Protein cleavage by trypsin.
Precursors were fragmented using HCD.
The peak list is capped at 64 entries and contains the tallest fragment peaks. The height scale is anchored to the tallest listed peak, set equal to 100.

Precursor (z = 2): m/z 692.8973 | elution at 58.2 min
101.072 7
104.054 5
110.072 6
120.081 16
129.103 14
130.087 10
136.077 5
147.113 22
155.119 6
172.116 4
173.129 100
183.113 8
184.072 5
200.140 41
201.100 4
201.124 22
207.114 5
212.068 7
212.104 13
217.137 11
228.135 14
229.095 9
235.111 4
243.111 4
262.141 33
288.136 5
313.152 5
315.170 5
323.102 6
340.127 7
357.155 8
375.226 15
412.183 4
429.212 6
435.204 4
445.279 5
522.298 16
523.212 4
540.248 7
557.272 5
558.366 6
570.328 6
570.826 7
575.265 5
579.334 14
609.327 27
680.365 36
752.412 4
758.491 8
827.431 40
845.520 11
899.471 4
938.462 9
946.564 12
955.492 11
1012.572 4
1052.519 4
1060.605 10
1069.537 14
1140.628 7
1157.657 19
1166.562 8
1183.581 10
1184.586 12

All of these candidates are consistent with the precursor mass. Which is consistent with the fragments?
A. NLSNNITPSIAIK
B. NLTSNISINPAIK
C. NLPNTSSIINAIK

Choose C, NLPNTSSIINAIK. Matched b and y ions stand at 6 for A, 4 for B and 11 for C.

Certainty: high, 99%
Fragment ions: {"147.113": "y1", "445.279": "y4", "558.366": "y5", "758.491": "y7", "845.520": "y8", "946.564": "y9", "1060.605": "y10", "1157.657": "y11", "579.334": "y11++", "228.135": "b2", "827.431": "b8", "129.103": "y1-H2O", "130.087": "y1-NH3", "522.298": "y10-NH3++", "1140.628": "y11-NH3", "570.328": "y11-H2O++", "570.826": "y11-NH3++", "200.140": "a2", "313.152": "internal PNT"}
Likely also present: SLNNQFASFIDK (2+, m/z 692.35): b2 201.124, y2 262.141, b3 315.170, y3 375.226, b4 429.212, b5 557.272, y5 609.327, y6 680.365, y8 955.492, y9 1069.537, y10 1183.581